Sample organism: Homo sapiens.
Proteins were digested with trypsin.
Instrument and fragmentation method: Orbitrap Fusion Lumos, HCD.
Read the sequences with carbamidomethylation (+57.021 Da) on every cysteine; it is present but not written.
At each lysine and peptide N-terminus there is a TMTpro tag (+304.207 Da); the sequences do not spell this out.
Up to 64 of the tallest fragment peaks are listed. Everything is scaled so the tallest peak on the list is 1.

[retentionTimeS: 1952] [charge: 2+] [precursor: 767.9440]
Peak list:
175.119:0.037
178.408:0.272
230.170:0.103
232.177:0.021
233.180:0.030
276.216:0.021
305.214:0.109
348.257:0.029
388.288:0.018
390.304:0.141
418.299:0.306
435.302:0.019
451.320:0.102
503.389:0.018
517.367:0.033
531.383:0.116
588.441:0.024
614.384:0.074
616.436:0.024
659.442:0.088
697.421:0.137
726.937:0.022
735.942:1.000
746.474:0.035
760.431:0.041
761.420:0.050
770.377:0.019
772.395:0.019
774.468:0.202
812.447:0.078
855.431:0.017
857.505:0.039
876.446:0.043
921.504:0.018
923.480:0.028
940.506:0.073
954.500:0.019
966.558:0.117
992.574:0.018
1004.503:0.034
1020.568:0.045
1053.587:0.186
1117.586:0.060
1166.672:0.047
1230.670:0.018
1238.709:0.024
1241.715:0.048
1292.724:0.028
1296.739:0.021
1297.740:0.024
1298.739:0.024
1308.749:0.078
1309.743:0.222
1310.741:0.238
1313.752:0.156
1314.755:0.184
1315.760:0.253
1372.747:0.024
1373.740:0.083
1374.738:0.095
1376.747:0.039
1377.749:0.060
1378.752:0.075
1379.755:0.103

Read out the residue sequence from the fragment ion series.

The precursor m/z of 767.9440 at charge 2+ translates to a neutral mass of 1533.873 Da.

y series, reading in from the C-terminus, initial value water plus a proton (19.018):
y1 451.320: +432.302 = K(+304.21)
y2 614.384: +163.064 = Y
y3 761.420: +147.036 = M(+15.99)
y4 876.446: +115.026 = D
y5 1004.503: +128.057 = Q
y6 1117.586: +113.083 = L/I
What is left from the last y ion to MH+: 417.29 = L/I with the terminal +304.21

Series: b; read from: N-terminus; start: a proton (1.007):
b1 418.299: +417.292 = L/I with the terminal +304.21
b2 531.383: +113.084 = L/I
b3 659.442: +128.059 = Q
b4 774.468: +115.026 = D
b5 921.504: +147.036 = M(+15.99)
From the last b ion to the whole peptide (MH+ - H2O): 595.37 = a gap (could be K(+304.21) + Y, in either order)

The matched peptide reads ILQDM[Oxidation]YK and has a calculated mass of 1533.872 Da. The ladders do not distinguish L from I.

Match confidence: very high, 99%
Annotation:
y1: 451.320
y2: 614.384
y3: 761.420
y4: 876.446
y5: 1004.503
y6: 1117.586
b1: 418.299
b2: 531.383
b3: 659.442
b4: 774.468
b5: 921.504
y3-64: 697.421
y4-64: 812.447
y5-64: 940.506
y6-64: 1053.587
b5-64: 857.505
b6-64: 1020.568
a1: 390.304
a2: 503.389
a4: 746.474
parent-64^2: 735.942
whole tag: 305.214